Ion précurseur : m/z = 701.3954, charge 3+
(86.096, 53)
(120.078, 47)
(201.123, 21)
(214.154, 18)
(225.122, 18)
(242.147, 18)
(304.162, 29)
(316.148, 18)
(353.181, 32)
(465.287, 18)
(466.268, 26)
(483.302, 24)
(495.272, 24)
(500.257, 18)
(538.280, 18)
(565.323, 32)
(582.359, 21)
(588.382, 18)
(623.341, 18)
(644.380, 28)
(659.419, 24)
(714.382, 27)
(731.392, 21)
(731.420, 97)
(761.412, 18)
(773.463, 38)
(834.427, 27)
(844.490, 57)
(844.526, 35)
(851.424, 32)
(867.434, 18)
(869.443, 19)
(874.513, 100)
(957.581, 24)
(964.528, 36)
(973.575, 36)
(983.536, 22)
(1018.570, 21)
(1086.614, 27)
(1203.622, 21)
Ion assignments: y5 at 588.382, y6 +A at 659.419, y7 +N at 773.463, y8 +T at 874.513, y9 +V at 973.575, b2 +QI at 242.147, b4 +QL at 483.302, b5 +V at 582.359, b8 +GDD at 869.443, b2-17 at 225.122, b3-17 at 353.181, b4-18 at 465.287, b4-17 at 466.268, b8-18 at 851.424, b9-18 at 964.528, a2 at 214.154, immonium L/I at 86.096
Rank 1: QIQLVGDDLFVTNASLLQK, 50%; else QIQLVGDDLFVTNASILQK, 50%
Further peaks fit a co-eluting peptide: IMIHQPLGGAQGQASDIEIISNEILR [z=4] - b5 at 623.341, y5 at 644.380, y6 at 731.420, y8 at 957.581, b10 at 1018.570

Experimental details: Sample conditions: organism: Helicobacter pylori. Cleaved with trypsin.